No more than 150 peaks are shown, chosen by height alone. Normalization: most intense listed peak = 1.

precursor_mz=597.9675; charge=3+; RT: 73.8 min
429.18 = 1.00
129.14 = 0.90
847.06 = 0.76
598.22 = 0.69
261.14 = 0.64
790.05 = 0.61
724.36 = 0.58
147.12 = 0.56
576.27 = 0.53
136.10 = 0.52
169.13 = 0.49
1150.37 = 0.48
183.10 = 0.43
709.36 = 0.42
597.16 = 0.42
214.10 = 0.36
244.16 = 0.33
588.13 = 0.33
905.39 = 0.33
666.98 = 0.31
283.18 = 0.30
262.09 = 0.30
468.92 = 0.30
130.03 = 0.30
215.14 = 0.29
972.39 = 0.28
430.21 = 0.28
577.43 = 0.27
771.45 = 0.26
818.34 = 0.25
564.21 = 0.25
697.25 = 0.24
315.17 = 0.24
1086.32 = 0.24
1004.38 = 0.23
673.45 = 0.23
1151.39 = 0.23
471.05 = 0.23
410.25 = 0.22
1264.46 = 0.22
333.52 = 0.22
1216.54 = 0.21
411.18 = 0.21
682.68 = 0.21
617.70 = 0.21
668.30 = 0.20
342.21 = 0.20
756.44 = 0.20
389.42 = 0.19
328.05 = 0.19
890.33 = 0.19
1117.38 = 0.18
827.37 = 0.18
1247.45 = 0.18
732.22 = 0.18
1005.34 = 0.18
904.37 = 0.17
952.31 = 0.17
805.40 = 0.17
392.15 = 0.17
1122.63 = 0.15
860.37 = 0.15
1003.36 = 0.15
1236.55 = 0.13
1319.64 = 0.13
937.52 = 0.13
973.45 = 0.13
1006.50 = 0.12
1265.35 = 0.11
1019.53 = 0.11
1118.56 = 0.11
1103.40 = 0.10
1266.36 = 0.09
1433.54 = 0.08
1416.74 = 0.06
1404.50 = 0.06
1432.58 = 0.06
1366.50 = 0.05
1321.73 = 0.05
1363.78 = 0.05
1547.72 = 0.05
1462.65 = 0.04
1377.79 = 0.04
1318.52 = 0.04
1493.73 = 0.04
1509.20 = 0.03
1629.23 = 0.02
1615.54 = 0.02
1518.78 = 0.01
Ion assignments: 147.12 y1, 261.14 y2, 429.18 y4, 576.27 y5, 818.34 y7, 666.98 y11^2, 724.36 y12^2, 790.05 y13^2, 847.06 y14^2, 214.10 b2, 1103.40 b9, 1216.54 b10, 1363.78 b11, 682.68 b11^2, 129.14 y1-18, 244.16 y2-17, 315.17 y3-17, 328.05 b3-17, 673.45 b11-18^2, 430.21 y4 iso1
Putative peptide: VNMDNRLMELFPANK
Confidence in the match: 99%
Theoretical neutral mass: 1790.8808 Da; Precursor mass error: -0.1 ppm; Explained intensity: 38%; Order not shown by the fragments: N5-M8, P12-A13

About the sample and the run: Sample: Xenopus laevis. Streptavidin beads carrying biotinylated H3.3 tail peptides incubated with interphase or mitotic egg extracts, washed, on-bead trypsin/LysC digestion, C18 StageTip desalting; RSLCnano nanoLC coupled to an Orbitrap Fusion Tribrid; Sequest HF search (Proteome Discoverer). Sample conditions: material: egg extract; extract: biotinylated H3.3 N-terminal tail peptide pull-down, streptavidin beads. Protease used: trypsin. Fragmentation type: HCD. MS2 resolution: low (0.5 m/z tolerance).